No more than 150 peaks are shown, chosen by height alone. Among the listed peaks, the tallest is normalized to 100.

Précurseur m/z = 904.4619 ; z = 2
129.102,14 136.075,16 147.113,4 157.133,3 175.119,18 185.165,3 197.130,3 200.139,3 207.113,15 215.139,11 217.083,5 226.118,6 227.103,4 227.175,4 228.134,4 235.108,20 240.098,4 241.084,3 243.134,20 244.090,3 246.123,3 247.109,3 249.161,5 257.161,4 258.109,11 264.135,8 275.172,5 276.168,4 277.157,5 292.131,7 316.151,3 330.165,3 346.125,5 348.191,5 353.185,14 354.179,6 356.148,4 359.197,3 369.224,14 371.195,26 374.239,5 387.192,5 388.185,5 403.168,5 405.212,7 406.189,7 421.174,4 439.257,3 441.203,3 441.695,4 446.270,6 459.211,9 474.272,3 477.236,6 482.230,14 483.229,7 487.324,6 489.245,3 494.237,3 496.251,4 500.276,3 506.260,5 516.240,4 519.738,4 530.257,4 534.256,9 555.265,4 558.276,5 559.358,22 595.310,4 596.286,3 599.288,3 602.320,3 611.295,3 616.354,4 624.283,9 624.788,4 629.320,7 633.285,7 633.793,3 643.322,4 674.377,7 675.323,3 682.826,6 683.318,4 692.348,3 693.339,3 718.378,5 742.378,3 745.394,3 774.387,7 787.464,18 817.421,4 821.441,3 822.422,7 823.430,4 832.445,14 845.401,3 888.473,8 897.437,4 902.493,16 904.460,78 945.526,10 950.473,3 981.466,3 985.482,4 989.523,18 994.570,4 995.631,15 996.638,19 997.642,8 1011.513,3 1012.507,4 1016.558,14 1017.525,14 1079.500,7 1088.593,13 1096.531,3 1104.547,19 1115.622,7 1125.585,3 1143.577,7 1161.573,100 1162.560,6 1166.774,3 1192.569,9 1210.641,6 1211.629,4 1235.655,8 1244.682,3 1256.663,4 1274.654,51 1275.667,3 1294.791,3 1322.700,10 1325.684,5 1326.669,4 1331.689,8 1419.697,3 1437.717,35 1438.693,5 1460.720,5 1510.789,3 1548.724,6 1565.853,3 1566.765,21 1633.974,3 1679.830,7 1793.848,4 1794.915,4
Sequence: LEQYLGSDDLDLSAIR
Reliability: 99%
Fragment assignments:
- y11+, 1161.573
- precursor++, 904.460
- y12+, 1274.654
- y13+, 1437.717
- b3+, 371.195
- y5+, 559.358
- b2+, 243.134
- y10+, 1104.547
- y1+, 175.119
- y7+, 787.464
- y8+, 902.493
- Y immonium, 136.075
- b3-H2O+, 353.185
- y9+, 1017.525
- a2+, 215.139
- int. EQ, 258.109
- b4+, 534.256
- int. QY-CO, 264.135
- int. QYL, 405.212
- y14-H2O++, 774.387
- b5-H2O+, 629.320
- y6+, 674.377
- y11-H2O+, 1143.577
- int. QY, 292.131
- y4+, 446.270
- int. YL-CO, 249.161
- int. YL, 277.157
- a4+, 506.260
- b4-H2O+, 516.240
- int. EQ-H2O, 240.098
- int. EQY, 421.174
- y12-H2O+, 1256.663
- y12+ isotope, 1275.667
- y13-H2O+, 1419.697
- int. DLS, 316.151

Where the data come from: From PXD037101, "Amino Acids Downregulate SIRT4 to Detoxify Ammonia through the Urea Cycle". Taxonomy: Mus musculus. Sample conditions: material: liver; extract: carbamyl-lysine peptide immunoenrichment. Proteins were cut into peptides with trypsin. How were the spectra acquired? On Orbitrap Fusion Lumos, using HCD.